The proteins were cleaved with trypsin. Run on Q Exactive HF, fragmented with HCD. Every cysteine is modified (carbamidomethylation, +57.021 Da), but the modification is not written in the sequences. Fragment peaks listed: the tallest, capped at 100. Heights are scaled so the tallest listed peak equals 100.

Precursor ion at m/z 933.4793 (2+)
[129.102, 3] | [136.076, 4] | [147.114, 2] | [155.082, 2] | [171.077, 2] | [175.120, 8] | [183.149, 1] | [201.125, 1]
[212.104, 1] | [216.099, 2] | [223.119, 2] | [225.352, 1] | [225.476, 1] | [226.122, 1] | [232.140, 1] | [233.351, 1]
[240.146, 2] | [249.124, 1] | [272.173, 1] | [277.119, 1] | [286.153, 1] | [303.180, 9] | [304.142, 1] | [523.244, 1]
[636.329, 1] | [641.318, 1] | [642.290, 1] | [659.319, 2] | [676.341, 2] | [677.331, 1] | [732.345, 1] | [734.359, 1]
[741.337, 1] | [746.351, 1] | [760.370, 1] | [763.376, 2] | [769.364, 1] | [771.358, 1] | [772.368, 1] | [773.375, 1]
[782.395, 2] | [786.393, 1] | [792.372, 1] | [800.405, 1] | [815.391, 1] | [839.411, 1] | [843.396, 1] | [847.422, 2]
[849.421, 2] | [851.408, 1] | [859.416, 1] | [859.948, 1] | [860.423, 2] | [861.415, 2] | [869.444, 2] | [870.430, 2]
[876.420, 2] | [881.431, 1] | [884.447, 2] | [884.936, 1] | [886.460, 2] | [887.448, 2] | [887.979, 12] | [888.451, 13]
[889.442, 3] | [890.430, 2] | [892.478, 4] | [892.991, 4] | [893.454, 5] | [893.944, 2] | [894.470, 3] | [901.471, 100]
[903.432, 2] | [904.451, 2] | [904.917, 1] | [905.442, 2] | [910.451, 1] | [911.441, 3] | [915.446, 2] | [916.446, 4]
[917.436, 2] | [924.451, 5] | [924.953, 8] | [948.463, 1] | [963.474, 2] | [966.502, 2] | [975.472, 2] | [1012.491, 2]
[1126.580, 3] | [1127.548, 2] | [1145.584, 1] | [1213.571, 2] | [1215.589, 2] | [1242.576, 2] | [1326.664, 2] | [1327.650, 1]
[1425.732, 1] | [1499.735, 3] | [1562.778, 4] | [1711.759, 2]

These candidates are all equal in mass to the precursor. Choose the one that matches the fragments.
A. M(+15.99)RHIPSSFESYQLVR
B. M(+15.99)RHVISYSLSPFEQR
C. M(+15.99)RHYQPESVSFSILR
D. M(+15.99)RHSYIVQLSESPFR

The answer is M(+15.99)RHVISYSLSPFEQR, option B. Matching the b and y ions to the spectrum gives 7 for A, 12 for B, 5 for C and 6 for D.

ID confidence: firm
Peak identities: 136.076: Y immonium; 175.120: y1+; 240.146: b2-CH4SO+; 286.153: y2-NH3+; 303.180: y2+; 304.142: b2+; 523.244: b4-NH3+; 636.329: b5-NH3+; 659.319: y5-NH3+; 676.341: y5+; 746.351: y6-NH3+; 763.376: y6+; 773.375: b13-H2O++; 782.395: b13++; 859.416: y7-NH3+; 859.948: y14++; 901.471: precursor-CH4SO++; 924.451: precursor-H2O++; 924.953: precursor-NH3++; 963.474: y8+; 1213.571: y10+; 1326.664: y11+; 1425.732: y12+; 1562.778: y13+